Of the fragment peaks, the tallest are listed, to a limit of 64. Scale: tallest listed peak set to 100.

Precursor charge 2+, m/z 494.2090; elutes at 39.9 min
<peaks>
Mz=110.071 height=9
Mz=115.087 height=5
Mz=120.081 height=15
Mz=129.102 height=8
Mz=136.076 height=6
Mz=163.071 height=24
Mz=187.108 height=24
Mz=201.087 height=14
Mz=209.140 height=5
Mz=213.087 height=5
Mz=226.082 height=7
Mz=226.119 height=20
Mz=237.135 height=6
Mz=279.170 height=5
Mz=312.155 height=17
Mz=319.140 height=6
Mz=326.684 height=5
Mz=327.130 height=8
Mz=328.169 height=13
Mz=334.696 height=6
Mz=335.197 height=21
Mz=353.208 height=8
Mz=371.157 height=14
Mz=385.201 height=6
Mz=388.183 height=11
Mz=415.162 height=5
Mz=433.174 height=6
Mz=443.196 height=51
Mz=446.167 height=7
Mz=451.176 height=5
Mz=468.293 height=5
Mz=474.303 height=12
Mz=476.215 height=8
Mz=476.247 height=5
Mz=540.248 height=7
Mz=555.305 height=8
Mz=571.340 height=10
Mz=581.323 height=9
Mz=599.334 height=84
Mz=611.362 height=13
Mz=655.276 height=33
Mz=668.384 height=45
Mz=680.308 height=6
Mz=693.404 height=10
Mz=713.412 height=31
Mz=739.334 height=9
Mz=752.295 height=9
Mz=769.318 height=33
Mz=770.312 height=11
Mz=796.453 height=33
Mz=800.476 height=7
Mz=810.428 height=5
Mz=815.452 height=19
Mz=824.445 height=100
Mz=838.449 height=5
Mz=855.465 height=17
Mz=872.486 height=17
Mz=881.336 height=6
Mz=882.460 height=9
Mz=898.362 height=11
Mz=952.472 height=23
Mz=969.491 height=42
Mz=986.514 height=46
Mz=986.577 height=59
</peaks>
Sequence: MPVDPDNEA
Estimated confidence: 0.98
Modifications: none
Elemental formula: C40H62N10O17S
Error: +2.0 ppm
Explained intensity: 16%
Cleavages seen: 6 of 8
From protein: Alpha-synuclein (SNCA, P37840)
Residues: 116-124
Species: Homo sapiens
Precursor neutral mass: 986.403 Da
Assignments: 201.09 = y2-H2O; 328.17 = b3; 443.20 = b4; 540.25 = b5; 655.28 = b6; 752.30 = b7-NH3; 769.32 = b7; 881.34 = b8-NH3; 898.36 = b8

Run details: Sample source (organism): Homo sapiens. The sample: material: primary tumor tissue (colon); clinical group: colorectal adenocarcinoma; extract: HLA class I peptides (W6/32 immunoprecipitation). Take into account that no protease digestion was applied to these peptides. Spectra were acquired on Orbitrap Ascend.